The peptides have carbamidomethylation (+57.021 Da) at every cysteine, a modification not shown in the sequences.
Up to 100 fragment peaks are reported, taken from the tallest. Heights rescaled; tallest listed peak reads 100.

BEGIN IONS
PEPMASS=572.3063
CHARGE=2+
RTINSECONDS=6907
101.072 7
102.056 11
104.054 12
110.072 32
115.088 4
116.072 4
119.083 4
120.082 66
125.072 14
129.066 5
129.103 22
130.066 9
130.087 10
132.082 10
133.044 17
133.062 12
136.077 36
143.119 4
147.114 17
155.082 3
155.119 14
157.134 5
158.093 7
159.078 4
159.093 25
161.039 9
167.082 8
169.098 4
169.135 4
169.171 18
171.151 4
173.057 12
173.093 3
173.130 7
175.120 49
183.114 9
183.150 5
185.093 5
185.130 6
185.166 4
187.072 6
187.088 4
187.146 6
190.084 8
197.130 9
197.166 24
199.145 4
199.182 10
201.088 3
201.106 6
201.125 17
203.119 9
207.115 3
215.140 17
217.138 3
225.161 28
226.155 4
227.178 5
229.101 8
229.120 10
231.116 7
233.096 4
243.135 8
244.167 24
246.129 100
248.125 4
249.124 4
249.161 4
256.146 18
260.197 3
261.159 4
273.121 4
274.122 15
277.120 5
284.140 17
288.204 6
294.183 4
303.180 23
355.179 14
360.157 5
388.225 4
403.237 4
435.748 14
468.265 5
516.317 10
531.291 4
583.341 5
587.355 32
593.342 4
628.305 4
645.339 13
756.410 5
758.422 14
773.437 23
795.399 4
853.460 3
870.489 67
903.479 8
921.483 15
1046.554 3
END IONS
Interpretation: CLPWAIIDR
Reliability: 0.99
PTMs: only the fixed ones
Error: +6.5 ppm
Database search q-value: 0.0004
Protein: C-4 methylsterol oxidase (ERG25, O59933)
Species: Candida albicans
Neutral mass: 1142.598 Da
Order not fixed by the main ion series: C1-L2, I7-D8
Identified fragments: a2 at 246.129 | y7 at 870.489 | y1 at 175.120 | y5 at 587.355 | imm W at 159.093 | y6 at 773.437 | a1 at 133.044 | b2 at 274.122 | internal PWA at 355.179 | y7^2 at 435.748 | y4 at 516.317 | y1-NH3 at 158.093 | y6-NH3 at 756.410 | internal LPWA at 468.265 | y3 at 403.237 | y2-NH3 at 273.121 | y5^2 at 294.183 | y7-NH3 at 853.460

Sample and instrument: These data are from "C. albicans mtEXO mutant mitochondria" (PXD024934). This one is from Candida albicans. Sample conditions: material: isolated mitochondria; extract: FASP trypsin digest. The protease used was trypsin. Tandem mass spectra were obtained on LTQ Orbitrap Elite by means of HCD fragmentation.